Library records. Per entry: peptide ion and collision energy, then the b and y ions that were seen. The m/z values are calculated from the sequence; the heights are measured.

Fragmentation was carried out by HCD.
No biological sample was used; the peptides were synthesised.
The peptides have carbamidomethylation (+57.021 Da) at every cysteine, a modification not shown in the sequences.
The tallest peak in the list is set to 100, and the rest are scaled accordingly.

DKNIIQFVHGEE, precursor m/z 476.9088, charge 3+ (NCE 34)
148.0604	32	y1
244.1292	25	b2
292.6738	1	b5++
334.1245	2	y3
358.1721	27	b3
359.1638	5	y6++
423.1931	5	y7++
471.1834	60	y4
471.2562	100	b4
570.2518	21	y5
584.3402	16	b5
593.2986	1	y10++
712.3988	2	b6
717.3203	25	y6
845.3788	11	y7

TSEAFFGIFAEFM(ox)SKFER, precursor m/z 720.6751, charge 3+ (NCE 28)
175.1190	12	y1
189.0870	27	b2
318.1296	15	b3
389.1667	19	b4
545.2553	9	y8++
654.3081	41	y10++
666.3569	7	y5
710.8501	12	y11++
739.3608	95	y12++
812.8951	100	y13++
813.3923	86	y6
886.4293	84	y14++
921.9478	49	y15++
986.4691	46	y16++
1029.9851	10	y17++
1160.5405	11	y9
1307.6089	15	y10

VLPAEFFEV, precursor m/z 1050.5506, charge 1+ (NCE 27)
213.1598	3	b2
247.1288	2	y2
310.2125	3	b3
381.2496	3	b4
394.1973	4	y3
510.2922	14	b5
541.2657	4	y4
657.3607	29	b6
670.3083	4	y5
741.3454	1	y6
804.4291	21	b7
838.3981	100	y7
933.4716	20	b8
951.4822	4	y8

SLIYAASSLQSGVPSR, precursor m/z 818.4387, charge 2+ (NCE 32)
175.1190	10	y1
201.1234	47	b2
262.1510	2	y2
314.2074	34	b3
359.2037	100	y3
458.2722	6	y4
477.2708	6	b4
515.2936	14	y5
548.3079	7	b5
602.3256	25	y6
619.3450	6	b6
706.3770	2	b7
730.3842	31	y7
793.4091	1	b8
843.4683	22	y8
906.4931	1	b9
930.5003	31	y9
1017.5323	60	y10
1034.5516	4	b10
1088.5695	65	y11
1159.6066	55	y12
1322.6699	44	y13
1435.7540	5	y14

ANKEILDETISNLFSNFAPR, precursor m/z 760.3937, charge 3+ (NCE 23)
175.1190	3	y1
186.0873	1	b2
272.1717	58	y2
314.1823	1	b3
343.2088	28	y3
346.1797	1	y6++
419.7140	7	y7++
443.2249	3	b4
476.2560	4	y8++
490.2773	11	y4
507.7588	7	b9++
533.2775	4	y9++
556.3090	12	b5
564.3008	5	b10++
576.7935	7	y10++
604.3202	16	y5
607.8168	9	b11++
633.3355	3	y11++
664.8383	19	b12++
669.3930	11	b6
683.8593	3	y12++
691.3522	60	y6
721.3803	48	b13++
748.3806	2	y13++
784.4199	6	b7
794.9145	5	b14++
805.8941	1	y14++
838.4206	100	y7
838.4305	100	b15++
895.4520	4	b16++
913.4625	7	b8
951.5047	15	y8
968.9862	9	b17++
1004.5048	10	b18++
1014.5102	15	b9
1065.5476	13	y9
1127.5942	9	b10
1152.5796	19	y10
1214.6263	4	b11
1265.6637	2	y11
1328.6692	5	b12
1441.7533	3	b13

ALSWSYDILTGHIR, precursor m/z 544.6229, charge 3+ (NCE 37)
175.1190	22	y1
185.1284	47	b2
213.1346	3	y3++
241.6453	3	y4++
272.1605	8	b3
288.2030	11	y2
292.1692	6	y5++
348.7112	4	y6++
405.2532	3	y7++
425.2619	11	y3
458.2398	1	b4
462.7667	4	y8++
482.2834	48	y4
545.2719	4	b5
583.3311	100	y5
587.8144	3	y10++
672.8328	2	b12++
680.8541	1	y11++
696.4152	87	y6
809.4992	41	y7
823.3621	1	b7
924.5261	51	y8
1087.5895	22	y9
1174.6215	45	y10

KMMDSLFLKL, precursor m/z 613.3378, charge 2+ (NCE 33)
132.1019	8	y1
260.1427	7	b2
260.1969	100	y2
373.2809	20	y3
391.1832	9	b3
506.2101	19	b4
520.3494	14	y4
593.2422	10	b5
706.3262	50	b6
720.4655	15	y6
835.4924	10	y7
853.3947	84	b7
966.4787	97	b8
1094.5737	5	b9
1097.5734	33	y9